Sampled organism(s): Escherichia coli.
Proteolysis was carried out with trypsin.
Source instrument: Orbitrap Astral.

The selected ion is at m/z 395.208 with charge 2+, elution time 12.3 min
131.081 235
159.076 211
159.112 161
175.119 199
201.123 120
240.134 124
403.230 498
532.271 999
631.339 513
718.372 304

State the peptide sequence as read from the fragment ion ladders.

Since the precursor at m/z 395.208 has charge 2+, its neutral mass is 788.401 Da.

y-ion ladder, read starting at the C-terminus, from H2O plus a proton (19.018):
y1 175.119: +156.101 = R
y3 403.230: +228.111 = a gap, perhaps D + L/I, or E + V, or M + P
y4 532.271: +129.041 = E
y5 631.339: +99.068 = V
y6 718.372: +87.033 = S
What remains between the final y ion and the whole peptide (MH+)? 71.04 = A

These singly charged ions give only part of the sequence: ASVE(228.111 Da)R.

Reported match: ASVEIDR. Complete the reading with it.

228.111: ID, 228.111 by calculation
The peptide's calculated mass is 788.403 Da.

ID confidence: very high, 99%
Peak annotations: 175.119 = y1 | 403.230 = y3 | 532.271 = y4 | 631.339 = y5 | 718.372 = y6 | 159.076 = b2 | 240.134 = b3-H2O | 131.081 = a2